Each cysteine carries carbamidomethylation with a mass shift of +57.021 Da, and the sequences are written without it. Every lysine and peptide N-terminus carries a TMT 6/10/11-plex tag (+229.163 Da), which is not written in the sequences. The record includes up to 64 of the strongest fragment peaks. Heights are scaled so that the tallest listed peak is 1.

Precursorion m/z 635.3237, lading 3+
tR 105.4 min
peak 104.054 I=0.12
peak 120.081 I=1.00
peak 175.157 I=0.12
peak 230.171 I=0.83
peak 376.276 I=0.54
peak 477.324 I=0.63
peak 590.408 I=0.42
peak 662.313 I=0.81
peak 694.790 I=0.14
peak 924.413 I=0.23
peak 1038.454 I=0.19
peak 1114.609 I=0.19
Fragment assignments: imm. M (104.054) | imm. F (120.081) | cleaved tag (230.171) | y1 (376.276) | y2 (477.324) | y3 (590.408) | b3 (662.313) | b5 (924.413) | b6 (1038.454)
Candidates:
1) WMDFDNEFLTK (99%)
PTMs: only the fixed ones; Monoisotopic mass: 1902.9592 Da; Mass error: -5.2 ppm; Protein's organism: Danio rerio; Measured neutral mass: 1902.949 Da; Stretches of unproven order: W1-D3, F4-D5, E7-F8

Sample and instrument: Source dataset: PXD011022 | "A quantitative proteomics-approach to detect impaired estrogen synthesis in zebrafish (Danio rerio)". Origin (species): Danio rerio. Zebrafish were exposed for 21 days to the aromatase inhibitor fadrozole at 0, 0.1, 1 and 10 µg/L in a fish short-term reproduction assay to link aromatase inhibition with reproductive effects. Liver and gonad proteomes of each sex were quantified by TMT-6plex, with the dose groups and replicates pooled into one multiplexed run per tissue. The sample: material: testis; time: 21 days exposure. Proteins were cut into peptides with trypsin. Instrument | Q Exactive.